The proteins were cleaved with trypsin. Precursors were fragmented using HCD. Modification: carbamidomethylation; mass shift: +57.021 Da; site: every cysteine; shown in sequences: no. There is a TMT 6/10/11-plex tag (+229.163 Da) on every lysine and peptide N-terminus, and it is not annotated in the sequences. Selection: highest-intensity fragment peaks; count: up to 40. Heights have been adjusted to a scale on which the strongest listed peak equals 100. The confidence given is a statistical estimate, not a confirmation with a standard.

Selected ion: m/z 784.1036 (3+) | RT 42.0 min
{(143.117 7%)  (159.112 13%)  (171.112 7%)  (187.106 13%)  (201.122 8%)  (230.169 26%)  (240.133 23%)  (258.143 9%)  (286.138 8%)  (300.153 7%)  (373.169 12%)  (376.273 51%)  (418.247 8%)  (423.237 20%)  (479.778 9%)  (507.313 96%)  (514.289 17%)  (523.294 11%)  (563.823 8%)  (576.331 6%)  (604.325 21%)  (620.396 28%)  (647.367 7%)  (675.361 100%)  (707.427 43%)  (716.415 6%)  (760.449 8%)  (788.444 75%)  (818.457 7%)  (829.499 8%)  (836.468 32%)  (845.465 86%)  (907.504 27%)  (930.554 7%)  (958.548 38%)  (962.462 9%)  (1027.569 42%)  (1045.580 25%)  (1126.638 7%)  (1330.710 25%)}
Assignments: 376.273: y1 +K, 507.313: y2 +M, 620.396: y3 +I, 707.427: y4 +S, 836.468: y5 +E, 907.504: y6 +A, 418.247: b2 +TS, 604.325: b3 +W, 675.361: b4 +A, 788.444: b5 +I, 845.465: b6 +G, 958.548: b7 +L, 1045.580: b8 +S, 1330.710: b11 +VAD, 818.457: y5-H2O, 1027.569: b8-H2O, 1126.638: b9-H2O, 576.331: a3, 647.367: a4, 760.449: a5, 930.554: a7, 143.117: internal IG-CO, 159.112: internal SV-CO, 171.112: internal IG, 187.106: internal SV, 201.122: internal LS, 240.133: internal GLS-H2O, 258.143: internal GLS, 286.138: internal VAD, 300.153: internal ADL, 373.169: internal SVAD, 230.169: cleaved tag
Likeliest peptide: TSWAIGLSVADLAESIMK, 99%
Elemental formula: C100[13C]8H178N22[15N]2O31S; Calculated monoisotopic mass: 2349.3020 Da; Explained intensity: 91%; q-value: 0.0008; Specificity: one end was not made by the enzyme; Order taken from the database: T1-S2, V9-D11